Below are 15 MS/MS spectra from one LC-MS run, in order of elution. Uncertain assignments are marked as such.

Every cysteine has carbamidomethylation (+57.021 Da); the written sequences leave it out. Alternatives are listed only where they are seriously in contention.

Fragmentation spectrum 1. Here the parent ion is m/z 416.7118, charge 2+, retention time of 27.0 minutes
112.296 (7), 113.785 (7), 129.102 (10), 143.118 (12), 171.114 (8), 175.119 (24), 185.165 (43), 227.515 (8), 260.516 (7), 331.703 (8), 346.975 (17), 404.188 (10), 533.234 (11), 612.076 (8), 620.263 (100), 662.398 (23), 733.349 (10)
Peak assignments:
175.119 → y(1) +R
404.188 → y(3) +NN(deam)
533.234 → y(4) +E
620.263 → y(5) +S
733.349 → y(6) +L
185.165 → a(2)
Ranked matches:
1. VLSENN(deam)R, more likely than not, 80%
2. VLSEN(deam)NR, less likely, 20%
Protein: ATP synthase subunit 5, mitochondrial (ATP5, P09457)

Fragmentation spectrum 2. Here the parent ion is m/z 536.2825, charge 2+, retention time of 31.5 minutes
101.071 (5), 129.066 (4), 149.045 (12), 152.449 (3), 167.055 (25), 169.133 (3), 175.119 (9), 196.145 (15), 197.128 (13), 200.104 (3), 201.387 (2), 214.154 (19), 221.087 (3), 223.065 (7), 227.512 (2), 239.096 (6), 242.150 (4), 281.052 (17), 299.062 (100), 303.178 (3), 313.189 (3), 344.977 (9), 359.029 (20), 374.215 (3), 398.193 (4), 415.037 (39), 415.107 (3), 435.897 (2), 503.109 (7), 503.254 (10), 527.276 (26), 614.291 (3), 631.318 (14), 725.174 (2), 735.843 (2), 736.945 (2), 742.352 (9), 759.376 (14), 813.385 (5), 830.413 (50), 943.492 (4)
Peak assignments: none made
Ranked matches: unidentified

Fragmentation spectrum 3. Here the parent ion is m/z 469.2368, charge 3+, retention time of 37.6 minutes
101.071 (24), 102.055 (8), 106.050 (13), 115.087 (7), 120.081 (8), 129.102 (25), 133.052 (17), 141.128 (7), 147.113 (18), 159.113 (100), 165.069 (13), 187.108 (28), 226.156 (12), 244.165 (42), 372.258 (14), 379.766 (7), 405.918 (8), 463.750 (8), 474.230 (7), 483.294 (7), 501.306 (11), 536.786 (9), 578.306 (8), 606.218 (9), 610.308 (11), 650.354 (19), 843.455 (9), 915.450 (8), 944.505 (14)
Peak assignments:
147.113 → y(1) +K
244.165 → y(2) +P
372.258 → y(3) +K
501.306 → y(4) +Q(deam)
843.455 → y(7) +DNL
944.505 → y(8) +T
536.786 → y(9)++ +Q
610.308 → y(10)++ +M(ox)
187.108 → b(2) +SV
129.102 → y(1)-H2O
226.156 → y(2)-H2O
483.294 → y(4)-H2O
463.750 → y(8)-H2O++
578.306 → y(10)-CH4SO++
159.113 → a(2)
101.071 → imm Q
Ranked matches:
1. SVM(ox)QTDNLQ(deam)KPK, highly likely, 90%
2. SVM(ox)QTDN(deam)LQKPK, less likely, 10%
Monoisotopic mass: 1404.6919 Da
Mass error: -2.4 ppm
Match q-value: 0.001
Protein: Mitochondrial glycine transporter YMC1 (YMC1, P32331)
Order not shown by the fragments: S1-V2, D6-L8

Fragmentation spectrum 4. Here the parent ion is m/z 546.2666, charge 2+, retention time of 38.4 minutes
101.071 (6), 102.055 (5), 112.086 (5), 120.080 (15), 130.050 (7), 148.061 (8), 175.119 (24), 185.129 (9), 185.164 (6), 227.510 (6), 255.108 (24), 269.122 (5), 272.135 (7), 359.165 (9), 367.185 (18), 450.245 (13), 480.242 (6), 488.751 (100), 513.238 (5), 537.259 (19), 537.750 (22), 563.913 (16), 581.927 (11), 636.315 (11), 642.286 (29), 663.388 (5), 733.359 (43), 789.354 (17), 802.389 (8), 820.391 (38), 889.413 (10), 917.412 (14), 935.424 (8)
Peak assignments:
175.119 → y(1) +R
450.245 → y(3) +FQ
636.315 → y(5) +GE
733.359 → y(6) +P
367.185 → y(6)++
820.391 → y(7) +S
488.751 → y(8)++ +R
272.135 → b(2) +N(deam)R
359.165 → b(3) +S
513.238 → b(5) +PG
642.286 → b(6) +E
789.354 → b(7) +F
917.412 → b(8) +Q
802.389 → y(7)-H2O
480.242 → y(8)-NH3++
255.108 → b(2)-NH3
889.413 → a(8)
537.259 → p-H2O++
537.750 → p-NH3++
101.071 → imm Q
102.055 → imm E
112.086 → imm R-NH3
120.080 → imm F
Ranked matches:
1. N(deam)RSPGEFQR, almost certain, 99%
Monoisotopic mass: 1090.5156 Da
Mass error: +2.8 ppm
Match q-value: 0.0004
Protein: Prohibitin-2 (PHB2, P50085)
Order not shown by the fragments: none

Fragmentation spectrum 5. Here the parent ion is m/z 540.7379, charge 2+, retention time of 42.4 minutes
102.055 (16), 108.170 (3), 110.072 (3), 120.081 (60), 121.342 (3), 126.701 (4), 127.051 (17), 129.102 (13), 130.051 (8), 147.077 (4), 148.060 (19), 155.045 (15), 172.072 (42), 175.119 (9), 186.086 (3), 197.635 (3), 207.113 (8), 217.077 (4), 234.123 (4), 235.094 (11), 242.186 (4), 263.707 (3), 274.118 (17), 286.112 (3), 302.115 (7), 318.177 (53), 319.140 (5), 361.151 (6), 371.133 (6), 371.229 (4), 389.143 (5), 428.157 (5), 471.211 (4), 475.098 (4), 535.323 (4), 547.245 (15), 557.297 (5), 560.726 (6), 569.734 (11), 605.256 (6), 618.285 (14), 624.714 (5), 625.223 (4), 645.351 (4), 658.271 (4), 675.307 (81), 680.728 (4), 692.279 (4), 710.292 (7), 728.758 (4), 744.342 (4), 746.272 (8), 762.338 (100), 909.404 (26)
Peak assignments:
175.119 → y(1) +R
318.177 → y(2) +E(me)
547.245 → y(4) +ND
618.285 → y(5) +A
675.307 → y(6) +G
762.338 → y(7) +S
909.404 → y(8) +F
172.072 → b(2) +GN
319.140 → b(3) +F
155.045 → b(2)-NH3
302.115 → b(3)-NH3
389.143 → b(4)-NH3
746.272 → b(8)-NH3
186.086 → internal AN
120.081 → imm F
Ranked matches:
1. GNFSGANDE(me)R, highly likely, 90%
Monoisotopic mass: 1079.4632 Da
Mass error: -1.8 ppm
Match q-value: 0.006
Protein: Mitochondrial inner membrane m-AAA protease component YTA12 (YTA12, P40341)
Order not shown by the fragments: G1-N2, N7-D8

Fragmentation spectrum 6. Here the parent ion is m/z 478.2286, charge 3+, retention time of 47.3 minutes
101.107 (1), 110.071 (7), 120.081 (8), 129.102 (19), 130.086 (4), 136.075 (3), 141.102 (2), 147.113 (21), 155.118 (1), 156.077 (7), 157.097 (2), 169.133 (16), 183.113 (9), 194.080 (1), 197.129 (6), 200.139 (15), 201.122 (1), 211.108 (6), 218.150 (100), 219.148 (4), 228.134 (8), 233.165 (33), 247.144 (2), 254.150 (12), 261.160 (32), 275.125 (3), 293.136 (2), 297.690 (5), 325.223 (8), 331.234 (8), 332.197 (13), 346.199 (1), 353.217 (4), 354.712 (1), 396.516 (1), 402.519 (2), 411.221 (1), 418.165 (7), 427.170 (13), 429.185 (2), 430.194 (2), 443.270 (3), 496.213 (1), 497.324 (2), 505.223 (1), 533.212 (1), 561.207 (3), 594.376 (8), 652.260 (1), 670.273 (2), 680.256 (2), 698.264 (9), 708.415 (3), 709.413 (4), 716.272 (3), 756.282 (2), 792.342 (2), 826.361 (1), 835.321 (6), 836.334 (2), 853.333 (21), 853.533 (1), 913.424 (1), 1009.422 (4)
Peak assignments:
156.077 → y(1) +H
293.136 → y(2) +H
430.194 → y(3) +H
756.282 → y(6) +NDD(-h2o)
853.333 → y(7) +P
427.170 → y(7)++
1009.422 → y(9) +GV
402.519 → y(11)+++ +PV
228.134 → b(2) +LN
275.125 → y(2)-H2O
835.321 → y(7)-H2O
418.165 → y(7)-H2O++
496.213 → y(9)-H2O++
211.108 → b(2)-NH3
200.139 → a(2)
254.150 → internal PVG
353.217 → internal PVGV
561.207 → internal PNDD(-h2o)H
698.264 → internal PNDD(-h2o)HH
110.071 → imm H
Ranked matches:
1. LNPVGVPNDD(-h2o)HHH, about even, 45%
2. LNPVGVPND(-h2o)DHHH, about even, 45%
Protein: Cytochrome c oxidase subunit 4, mitochondrial (COX4, P04037)

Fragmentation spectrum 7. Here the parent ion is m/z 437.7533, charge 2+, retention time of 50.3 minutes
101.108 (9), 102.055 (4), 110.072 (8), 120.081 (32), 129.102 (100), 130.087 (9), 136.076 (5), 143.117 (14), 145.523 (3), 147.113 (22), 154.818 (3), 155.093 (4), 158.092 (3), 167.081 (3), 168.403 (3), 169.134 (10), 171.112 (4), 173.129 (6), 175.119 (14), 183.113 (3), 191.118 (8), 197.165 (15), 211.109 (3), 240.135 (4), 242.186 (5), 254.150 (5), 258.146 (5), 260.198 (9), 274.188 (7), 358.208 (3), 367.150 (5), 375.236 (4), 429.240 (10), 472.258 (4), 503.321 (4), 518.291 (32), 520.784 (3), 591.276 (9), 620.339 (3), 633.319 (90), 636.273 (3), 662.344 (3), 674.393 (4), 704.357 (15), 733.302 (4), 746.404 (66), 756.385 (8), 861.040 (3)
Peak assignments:
175.119 → y(1) +R
375.236 → y(3) +SI
518.291 → y(4) +E(me)
633.319 → y(5) +D
746.404 → y(6) +I
242.186 → b(2) +KI
158.092 → y(1)-NH3
358.208 → y(3)-NH3
101.108 → a(1)
429.240 → p-NH3++
Ranked matches:
1. KIDE(me)SIR, highly likely, 90%
Monoisotopic mass: 873.4920 Da
Mass error: +0.1 ppm
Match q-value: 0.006
Protein: Mitochondrial inner membrane m-AAA protease component YTA12 (YTA12, P40341)
Order not shown by the fragments: S5-I6

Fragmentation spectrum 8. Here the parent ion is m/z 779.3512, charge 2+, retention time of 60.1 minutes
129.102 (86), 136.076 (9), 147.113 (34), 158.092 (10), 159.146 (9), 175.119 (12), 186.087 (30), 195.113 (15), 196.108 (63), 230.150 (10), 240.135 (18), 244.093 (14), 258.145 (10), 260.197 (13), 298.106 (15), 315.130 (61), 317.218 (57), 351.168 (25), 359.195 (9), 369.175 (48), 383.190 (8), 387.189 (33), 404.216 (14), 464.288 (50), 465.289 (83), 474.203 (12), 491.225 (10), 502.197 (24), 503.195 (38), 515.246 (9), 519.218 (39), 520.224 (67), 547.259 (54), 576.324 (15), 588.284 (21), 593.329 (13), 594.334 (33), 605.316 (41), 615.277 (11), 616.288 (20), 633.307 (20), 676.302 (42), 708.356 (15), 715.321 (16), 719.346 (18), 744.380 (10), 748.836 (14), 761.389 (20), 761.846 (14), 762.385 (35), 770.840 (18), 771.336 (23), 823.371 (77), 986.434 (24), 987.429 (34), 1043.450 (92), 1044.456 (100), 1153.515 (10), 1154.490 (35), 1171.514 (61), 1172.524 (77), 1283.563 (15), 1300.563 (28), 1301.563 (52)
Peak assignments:
175.119 → y(1) +R
547.259 → y(5)
676.302 → y(6) +E
823.371 → y(7) +F
986.434 → y(8) +Y
1043.450 → y(9) +G
1171.514 → y(10) +Q
1300.563 → y(11) +E
258.145 → b(2) +(fo)-TK
387.189 → b(3) +E
515.246 → b(4) +Q
158.092 → y(1)-NH3
1154.490 → y(10)-NH3
240.135 → b(2)-H2O
369.175 → b(3)-H2O
230.150 → a(2)
359.195 → a(3)
770.840 → p-NH3++
315.130 → internal EQG
136.076 → imm Y
771.336 → p-NH3++ 13C
1044.456 → y(9) 13C
1172.524 → y(10) 13C
Ranked matches:
1. (fo)-TKEQGYFEGNNSR, more likely than not, 80%
2. TK(fo)EQGYFEGNNSR, less likely, 10%
Protein: Mitochondrial inner membrane m-AAA protease component YTA12 (YTA12, P40341)

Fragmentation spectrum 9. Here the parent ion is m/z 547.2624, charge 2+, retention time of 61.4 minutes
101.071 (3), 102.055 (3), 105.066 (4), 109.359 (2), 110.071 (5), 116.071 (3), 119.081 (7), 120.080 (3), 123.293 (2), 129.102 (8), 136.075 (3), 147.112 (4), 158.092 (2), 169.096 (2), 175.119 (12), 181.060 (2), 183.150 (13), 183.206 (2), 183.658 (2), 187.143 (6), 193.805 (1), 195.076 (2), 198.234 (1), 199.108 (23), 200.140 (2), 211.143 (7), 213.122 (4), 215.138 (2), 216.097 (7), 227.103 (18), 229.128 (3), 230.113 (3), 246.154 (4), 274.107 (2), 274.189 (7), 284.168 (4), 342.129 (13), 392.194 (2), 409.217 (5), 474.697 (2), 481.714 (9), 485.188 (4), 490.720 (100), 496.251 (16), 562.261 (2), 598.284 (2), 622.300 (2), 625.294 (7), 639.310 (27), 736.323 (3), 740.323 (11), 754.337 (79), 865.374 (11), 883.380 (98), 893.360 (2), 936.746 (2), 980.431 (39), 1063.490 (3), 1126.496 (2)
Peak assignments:
175.119 → y(1) +R
246.154 → y(2) +A
409.217 → y(3) +Y
496.251 → y(4) +S
639.310 → y(5) +E(me)
754.337 → y(6) +D
883.380 → y(7) +E
980.431 → y(8) +P
490.720 → y(8)++
211.143 → b(2) +LP
158.092 → y(1)-NH3
229.128 → y(2)-NH3
392.194 → y(3)-NH3
736.323 → y(6)-H2O
865.374 → y(7)-H2O
481.714 → y(8)-H2O++
183.150 → a(2)
199.108 → internal PE-CO
227.103 → internal PE
342.129 → internal PED
485.188 → internal PEDE(me)
102.055 → imm E
136.075 → imm Y
Ranked matches:
1. LPEDE(me)SYAR, more likely than not, 75%
2. LPED(me)ESYAR, less likely, 15%
Protein: Cytochrome b-c1 complex subunit 7, mitochondrial (QCR7, P00128)

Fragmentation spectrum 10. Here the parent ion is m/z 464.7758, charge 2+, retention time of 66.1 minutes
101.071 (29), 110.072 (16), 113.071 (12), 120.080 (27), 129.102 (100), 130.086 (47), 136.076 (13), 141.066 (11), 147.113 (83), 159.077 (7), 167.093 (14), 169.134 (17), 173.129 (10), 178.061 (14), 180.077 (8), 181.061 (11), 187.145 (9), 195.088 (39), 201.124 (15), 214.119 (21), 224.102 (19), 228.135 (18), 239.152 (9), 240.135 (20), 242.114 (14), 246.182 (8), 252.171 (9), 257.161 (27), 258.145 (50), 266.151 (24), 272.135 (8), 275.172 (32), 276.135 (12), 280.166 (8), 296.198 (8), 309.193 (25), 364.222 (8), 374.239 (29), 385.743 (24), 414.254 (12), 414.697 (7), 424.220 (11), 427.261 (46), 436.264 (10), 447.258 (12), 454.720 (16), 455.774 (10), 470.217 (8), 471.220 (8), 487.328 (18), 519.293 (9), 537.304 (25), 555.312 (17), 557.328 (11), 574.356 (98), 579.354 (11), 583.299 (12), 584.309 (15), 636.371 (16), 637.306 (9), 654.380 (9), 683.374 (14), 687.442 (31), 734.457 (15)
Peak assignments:
147.113 → y(1) +K
275.172 → y(2) +Q
374.239 → y(3) +V
487.328 → y(4) +L
574.356 → y(5) +S
687.442 → y(6) +L
385.743 → y(7)++ +T(-h2o)
436.264 → y(8)++ +T
159.077 → b(2) +GT
242.114 → b(3) +T(-h2o)
555.312 → b(6) +LSL
654.380 → b(7) +V
129.102 → y(1)-H2O
130.086 → y(1)-NH3
257.161 → y(2)-H2O
258.145 → y(2)-NH3
557.328 → y(5)-NH3
427.261 → y(8)-H2O++
141.066 → b(2)-H2O
224.102 → b(3)-H2O
424.220 → b(5)-H2O
537.304 → b(6)-H2O
636.371 → b(7)-H2O
214.119 → a(3)
455.774 → p-H2O++
173.129 → internal LS-CO
201.124 → internal LS
228.135 → internal VQ
101.071 → imm Q
Ranked matches:
1. GTT(-h2o)LSLVQK, more likely than not, 80%
2. GT(-h2o)TLSLVQK, less likely, 10%
Protein: Single-stranded DNA-binding protein RIM1, mitochondrial (RIM1, P32445)

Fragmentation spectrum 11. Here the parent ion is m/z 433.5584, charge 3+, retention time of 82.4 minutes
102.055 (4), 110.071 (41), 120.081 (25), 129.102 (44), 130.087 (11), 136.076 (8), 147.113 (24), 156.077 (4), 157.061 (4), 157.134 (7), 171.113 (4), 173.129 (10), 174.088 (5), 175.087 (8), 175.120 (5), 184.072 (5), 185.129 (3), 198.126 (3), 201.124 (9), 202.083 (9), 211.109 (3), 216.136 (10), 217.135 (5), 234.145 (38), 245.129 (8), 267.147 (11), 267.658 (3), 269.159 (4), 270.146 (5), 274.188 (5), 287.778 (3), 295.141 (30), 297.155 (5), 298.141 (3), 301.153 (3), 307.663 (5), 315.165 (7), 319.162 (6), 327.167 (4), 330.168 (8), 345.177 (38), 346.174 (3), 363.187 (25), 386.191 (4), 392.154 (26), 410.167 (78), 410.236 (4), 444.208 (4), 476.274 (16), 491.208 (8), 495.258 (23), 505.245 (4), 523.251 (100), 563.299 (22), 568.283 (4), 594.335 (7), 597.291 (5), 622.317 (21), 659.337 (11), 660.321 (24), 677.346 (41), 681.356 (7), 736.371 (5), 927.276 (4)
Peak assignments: none made
Ranked matches: not identified

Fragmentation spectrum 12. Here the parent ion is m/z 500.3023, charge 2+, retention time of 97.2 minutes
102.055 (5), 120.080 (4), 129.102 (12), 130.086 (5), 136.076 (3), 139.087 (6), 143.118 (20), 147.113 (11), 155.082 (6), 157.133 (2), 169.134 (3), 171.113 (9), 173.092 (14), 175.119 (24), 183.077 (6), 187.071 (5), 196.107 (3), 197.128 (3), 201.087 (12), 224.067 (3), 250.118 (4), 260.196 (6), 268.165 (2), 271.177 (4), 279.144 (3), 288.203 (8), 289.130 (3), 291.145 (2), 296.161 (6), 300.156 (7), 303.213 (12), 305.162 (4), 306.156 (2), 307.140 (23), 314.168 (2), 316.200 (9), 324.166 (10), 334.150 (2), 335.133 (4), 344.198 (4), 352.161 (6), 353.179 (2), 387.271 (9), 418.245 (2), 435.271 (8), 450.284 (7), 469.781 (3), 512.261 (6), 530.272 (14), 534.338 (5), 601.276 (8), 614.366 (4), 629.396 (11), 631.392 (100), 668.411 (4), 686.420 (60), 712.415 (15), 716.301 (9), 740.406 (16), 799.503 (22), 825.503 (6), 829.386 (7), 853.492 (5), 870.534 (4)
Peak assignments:
147.113 → y(1) +K
260.196 → y(2) +L
530.272 → b(4)
314.168 → b(5)++ +P
740.406 → b(6) +I
853.492 → b(7) +L
129.102 → y(1)-H2O
130.086 → y(1)-NH3
512.261 → b(4)-H2O
305.162 → b(5)-H2O++
418.245 → b(7)-H2O++
712.415 → a(6)
825.503 → a(7)
120.080 → imm F
Ranked matches:
1. (fo)-RFPTPILK, less likely, 25%
2. RFPT(fo)PILK, less likely, 5%

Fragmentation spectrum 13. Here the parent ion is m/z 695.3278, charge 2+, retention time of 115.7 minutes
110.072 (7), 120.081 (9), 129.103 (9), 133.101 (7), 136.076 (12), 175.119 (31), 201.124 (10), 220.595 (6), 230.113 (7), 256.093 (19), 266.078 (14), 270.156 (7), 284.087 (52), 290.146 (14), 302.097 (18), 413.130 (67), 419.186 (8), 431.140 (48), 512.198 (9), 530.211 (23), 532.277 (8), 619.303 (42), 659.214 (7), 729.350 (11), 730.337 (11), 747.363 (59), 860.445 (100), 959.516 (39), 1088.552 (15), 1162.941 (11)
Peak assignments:
175.119 → y(1) +R
290.146 → y(2) +D
419.186 → y(3) +E
532.277 → y(4) +I
619.303 → y(5) +S
747.363 → y(6) +Q
860.445 → y(7) +L
959.516 → y(8) +V
1088.552 → y(9) +E
302.097 → b(3) +(fo)-DGT
431.140 → b(4) +E
530.211 → b(5) +V
729.350 → y(6)-H2O
730.337 → y(6)-NH3
284.087 → b(3)-H2O
413.130 → b(4)-H2O
512.198 → b(5)-H2O
201.124 → internal SI
Ranked matches:
1. (fo)-DGTEVLQSIEDR, highly likely, 85%
Monoisotopic mass: 1388.6420 Da
Mass error: -0.7 ppm
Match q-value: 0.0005
Protein: Succinate dehydrogenase [ubiquinone] iron-sulfur subunit, mitochondrial (SDH2, P21801)
Order not shown by the fragments: D1-T3

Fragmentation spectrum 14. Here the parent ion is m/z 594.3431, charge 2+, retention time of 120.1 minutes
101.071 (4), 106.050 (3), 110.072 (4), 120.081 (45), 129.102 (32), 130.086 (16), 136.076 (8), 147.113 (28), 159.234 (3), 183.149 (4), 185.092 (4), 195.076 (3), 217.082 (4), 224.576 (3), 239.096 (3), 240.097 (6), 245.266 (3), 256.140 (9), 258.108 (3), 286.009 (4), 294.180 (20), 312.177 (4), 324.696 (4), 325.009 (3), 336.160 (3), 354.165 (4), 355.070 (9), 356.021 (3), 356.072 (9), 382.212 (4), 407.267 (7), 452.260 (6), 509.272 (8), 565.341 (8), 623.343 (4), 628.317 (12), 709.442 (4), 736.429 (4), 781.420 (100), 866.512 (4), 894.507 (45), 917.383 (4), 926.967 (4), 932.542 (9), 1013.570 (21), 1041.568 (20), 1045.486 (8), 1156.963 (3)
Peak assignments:
147.113 → y(1) +K
294.180 → y(2) +F
407.267 → y(3) +L
623.343 → y(5) +TD
312.177 → y(5)++
736.429 → y(6) +I
932.542 → y(8) +PV
256.140 → b(2) +(fo)-AR
452.260 → b(4) +PV
565.341 → b(5) +I
781.420 → b(7) +TD
894.507 → b(8) +L
1041.568 → b(9) +F
129.102 → y(1)-H2O
130.086 → y(1)-NH3
336.160 → b(3)-NH3
324.696 → b(6)-H2O++
382.212 → b(7)-H2O++
866.512 → a(8)
217.082 → internal TD
120.081 → imm F
Ranked matches:
1. (fo)-ARPVITDLFK, more likely than not, 80%

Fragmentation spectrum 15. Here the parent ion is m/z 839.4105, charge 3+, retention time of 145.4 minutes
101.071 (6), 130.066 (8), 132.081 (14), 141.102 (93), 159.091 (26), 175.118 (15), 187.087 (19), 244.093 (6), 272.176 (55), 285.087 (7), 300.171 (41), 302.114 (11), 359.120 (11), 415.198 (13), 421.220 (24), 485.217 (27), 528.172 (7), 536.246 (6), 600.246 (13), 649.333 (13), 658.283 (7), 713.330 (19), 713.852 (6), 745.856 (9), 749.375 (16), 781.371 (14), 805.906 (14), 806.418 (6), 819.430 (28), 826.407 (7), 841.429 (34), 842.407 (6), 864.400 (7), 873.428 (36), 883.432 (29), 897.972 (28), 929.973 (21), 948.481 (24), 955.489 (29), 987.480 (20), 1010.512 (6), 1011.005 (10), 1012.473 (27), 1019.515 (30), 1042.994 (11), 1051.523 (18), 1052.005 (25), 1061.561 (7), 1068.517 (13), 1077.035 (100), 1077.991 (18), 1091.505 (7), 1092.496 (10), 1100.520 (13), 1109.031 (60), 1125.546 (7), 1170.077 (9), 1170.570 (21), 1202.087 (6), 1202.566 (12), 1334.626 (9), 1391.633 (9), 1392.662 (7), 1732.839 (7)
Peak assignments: none made
Ranked matches: no reliable match

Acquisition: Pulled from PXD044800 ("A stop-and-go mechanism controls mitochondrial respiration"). The sample analysed here came from Saccharomyces cerevisiae. Recorded for this sample: material: mitochondria. Protein cleavage by trypsin. Run on Orbitrap Exploris 480.